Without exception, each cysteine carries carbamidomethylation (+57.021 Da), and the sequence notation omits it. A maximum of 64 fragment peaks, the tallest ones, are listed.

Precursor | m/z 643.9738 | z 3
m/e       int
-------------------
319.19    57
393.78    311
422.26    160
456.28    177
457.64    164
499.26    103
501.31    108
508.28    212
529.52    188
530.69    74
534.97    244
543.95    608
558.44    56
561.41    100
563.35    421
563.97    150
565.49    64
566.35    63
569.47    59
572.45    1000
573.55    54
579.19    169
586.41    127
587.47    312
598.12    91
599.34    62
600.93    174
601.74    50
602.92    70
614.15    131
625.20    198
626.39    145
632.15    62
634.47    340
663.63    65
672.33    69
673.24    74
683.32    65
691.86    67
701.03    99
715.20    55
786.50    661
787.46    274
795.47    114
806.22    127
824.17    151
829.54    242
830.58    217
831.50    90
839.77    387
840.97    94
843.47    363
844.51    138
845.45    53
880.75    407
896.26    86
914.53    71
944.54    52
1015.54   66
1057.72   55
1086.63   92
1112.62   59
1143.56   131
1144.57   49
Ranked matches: {"VPSLTMTSPTQGSWM(ox)YK": 0.90}
Modified residues: oxidation on M15
Elemental formula: C85H132N20O27S2
Precursor mass error: -0.9 ppm
Cleavages seen: 4 of 16
Organism: Mus musculus
Neutral mass: 1928.900 Da
Residues the ladder does not order: V1-S3, L4-P9, G12-K17
Fragment ions: 457.64 is b9²⁺, 499.26 is b10-H2O²⁺, 508.28 is b10²⁺, 563.35 is b11-H2O²⁺, 572.45 is b11²⁺, 600.93 is y10²⁺ or b12²⁺, 625.20 is y4-H2O, 824.17 is y14²⁺, 914.53 is b9, 1015.54 is b10, 1143.56 is b11, 1144.57 is b11+i

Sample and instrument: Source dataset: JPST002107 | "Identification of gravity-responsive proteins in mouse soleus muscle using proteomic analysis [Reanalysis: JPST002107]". The sample material stems from Mus musculus. The protein sample was treated with trypsin for digestion. Recorded with CID fragmentation (instrument: LTQ Orbitrap Elite). Fragment m/z values are accurate only to about 0.5.